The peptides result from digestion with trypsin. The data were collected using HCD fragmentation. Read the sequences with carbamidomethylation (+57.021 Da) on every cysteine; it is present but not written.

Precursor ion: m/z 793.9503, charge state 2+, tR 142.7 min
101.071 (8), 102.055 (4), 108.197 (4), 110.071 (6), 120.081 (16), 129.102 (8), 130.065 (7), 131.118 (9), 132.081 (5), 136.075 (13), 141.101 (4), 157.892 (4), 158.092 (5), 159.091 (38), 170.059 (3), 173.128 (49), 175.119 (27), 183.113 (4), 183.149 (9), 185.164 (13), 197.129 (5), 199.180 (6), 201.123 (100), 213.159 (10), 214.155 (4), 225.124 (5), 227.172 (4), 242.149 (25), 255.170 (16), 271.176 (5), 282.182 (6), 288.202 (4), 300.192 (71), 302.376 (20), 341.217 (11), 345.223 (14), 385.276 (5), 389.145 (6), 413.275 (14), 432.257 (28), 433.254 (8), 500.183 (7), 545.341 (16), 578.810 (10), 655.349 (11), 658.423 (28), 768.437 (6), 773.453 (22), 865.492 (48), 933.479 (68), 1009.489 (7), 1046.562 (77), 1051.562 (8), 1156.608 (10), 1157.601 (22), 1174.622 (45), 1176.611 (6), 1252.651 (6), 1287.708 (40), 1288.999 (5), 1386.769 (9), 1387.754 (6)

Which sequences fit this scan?
SLVLQLCDLLSGLR
Confidence in the match: very strong

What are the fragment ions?
  175.119 y1
  288.202 y2
  345.223 y3
  432.257 y4
  545.341 y5
  658.423 y6
  773.453 y7
  933.479 y8
  1046.562 y9
  1174.622 y10
  1287.708 y11
  1386.769 y12
  201.123 b2
  300.192 b3
  413.275 b4
  158.092 y1-NH3
  271.176 y2-NH3
  1156.608 y10-H2O
  1157.601 y10-NH3
  578.810 y10-H2O++
  183.113 b2-H2O
  282.182 b3-H2O
  173.128 a2
  385.276 a4
  185.164 int. LV-CO
  199.180 int. LL-CO
  213.159 int. LV
  214.155 int. LQ-CO
  227.172 int. LL
  242.149 int. LQ
  341.217 int. VLQ
  389.145 int. LCD
  101.071 Imm-Q
  433.254 y4 iso1
  1387.754 y12 iso1
Looks chimeric with: GFNYHQGPEWLWPIGYFLR (3+), giving y5 655.349, y6 768.437, y7 865.492, y8 1051.562